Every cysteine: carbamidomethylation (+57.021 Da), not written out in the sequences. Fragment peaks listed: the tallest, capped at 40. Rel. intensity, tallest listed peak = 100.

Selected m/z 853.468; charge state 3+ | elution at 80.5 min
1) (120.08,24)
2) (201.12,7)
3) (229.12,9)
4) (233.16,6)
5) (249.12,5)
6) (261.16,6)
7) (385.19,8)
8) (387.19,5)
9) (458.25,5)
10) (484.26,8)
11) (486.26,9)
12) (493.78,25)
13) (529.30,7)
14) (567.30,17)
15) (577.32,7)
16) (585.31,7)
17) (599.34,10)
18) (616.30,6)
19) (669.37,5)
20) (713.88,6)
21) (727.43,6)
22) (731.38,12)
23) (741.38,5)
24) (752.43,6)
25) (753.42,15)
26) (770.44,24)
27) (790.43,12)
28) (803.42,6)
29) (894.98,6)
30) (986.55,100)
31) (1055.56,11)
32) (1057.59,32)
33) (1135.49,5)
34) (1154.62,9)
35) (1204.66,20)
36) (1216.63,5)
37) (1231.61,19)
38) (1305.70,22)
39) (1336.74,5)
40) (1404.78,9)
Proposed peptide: VETGVLK(+43.01)PGMVVTFAPVNVTTEVK
Confidence: 90%
Modifications: carbamylation on K7
Formula: C115H192N28O35S
Monoisotopic mass: 2557.3826 Da
Share of listed intensity explained: 79%
Cleavages seen: 13 of 23
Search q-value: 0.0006
Order not shown by the fragments: V1-E2, T3-G4, P8-M10, P16-V17, N18-V19, T20-K24
Peak identities: {"120.08": "imm F", "201.12": "a2", "229.12": "b2", "249.12": "int. TF", "385.19": "int. PGMV", "387.19": "b4", "484.26": "int. PGMVV", "486.26": "b5", "493.78": "y9 2+", "529.30": "y10 2+", "577.32": "y5", "585.31": "int. PGMVVT", "599.34": "b6", "752.43": "y14 2+", "753.42": "b7-NH3", "770.44": "b7", "790.43": "y7", "894.98": "y17 2+", "986.55": "y9", "1055.56": "b10", "1057.59": "y10", "1154.62": "b11", "1204.66": "y11", "1305.70": "y12", "1336.74": "b13-H2O", "1404.78": "y13"}

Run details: Derived from Homo sapiens. Recorded for this sample: material: colon biopsy tissue; clinical group: severe ulcerative colitis; treatment: none (no infliximab history). Protease used: trypsin. The fragmentation method was HCD, and the measurements were made on Orbitrap Exploris 480.